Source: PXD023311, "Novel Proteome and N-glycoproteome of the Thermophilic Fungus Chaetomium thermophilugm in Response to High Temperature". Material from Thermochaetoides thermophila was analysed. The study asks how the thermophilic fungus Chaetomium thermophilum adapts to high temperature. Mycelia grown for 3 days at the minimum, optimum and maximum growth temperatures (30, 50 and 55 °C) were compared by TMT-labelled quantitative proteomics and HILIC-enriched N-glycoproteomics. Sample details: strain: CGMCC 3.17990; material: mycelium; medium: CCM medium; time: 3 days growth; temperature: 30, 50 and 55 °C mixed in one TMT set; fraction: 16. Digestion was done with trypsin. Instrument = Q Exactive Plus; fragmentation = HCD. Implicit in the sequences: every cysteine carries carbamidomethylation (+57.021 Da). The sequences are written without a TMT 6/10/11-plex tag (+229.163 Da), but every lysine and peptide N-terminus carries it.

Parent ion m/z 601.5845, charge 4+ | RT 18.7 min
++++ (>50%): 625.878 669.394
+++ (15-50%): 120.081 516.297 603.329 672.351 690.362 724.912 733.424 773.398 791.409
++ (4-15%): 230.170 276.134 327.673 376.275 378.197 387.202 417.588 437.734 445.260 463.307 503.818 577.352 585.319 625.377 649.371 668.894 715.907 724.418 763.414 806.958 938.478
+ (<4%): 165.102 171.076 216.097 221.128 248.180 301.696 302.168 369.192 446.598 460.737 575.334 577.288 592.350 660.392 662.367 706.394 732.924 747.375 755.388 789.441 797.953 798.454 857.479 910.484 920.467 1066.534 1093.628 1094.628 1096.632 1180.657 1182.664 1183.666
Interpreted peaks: Imm-F = 120.081; int QS = 216.097; whole tag = 230.170; int FQ = 276.134; y1 = 376.275; y7^3 = 417.588; b3 = 445.260; y8^3 = 446.598; y2 = 463.307; y5^2 = 503.818; b4 = 516.297; a5 = 575.334; y6^2 = 577.352; b5-H2O = 585.319; y3 = 592.350; b5 = 603.329; y7^2 = 625.878; y4 = 649.371; y8-H2O^2 = 660.392; a6 = 662.367; y8^2 = 669.394; b6-H2O = 672.351; b6 = 690.362; y9-H2O^2 = 724.418; y9-NH3^2 = 724.912; y9^2 = 733.424; a7 = 763.414; b7-H2O = 773.398; b7 = 791.409; y10-H2O^2 = 797.953; y10-H2O^2 13C = 798.454; y10^2 = 806.958; y11^2 = 857.479; a8 = 910.484; b8-H2O = 920.467; b8 = 938.478; b9 = 1066.534
Candidate: GSAASSTFQSPFKGESK (99%)
Modifications: only the fixed ones; Theoretical neutral mass: 2402.3050 Da; Precursor mass error: +1.6 ppm; Share of listed intensity explained: 84%; Protein match: Cytochrome b-c1 complex subunit Rieske, mitochondrial (CTHT_0036520, G0S7E0); Residues: 35-51; Measured neutral mass: 2402.309 Da; Specificity: one end was not made by the enzyme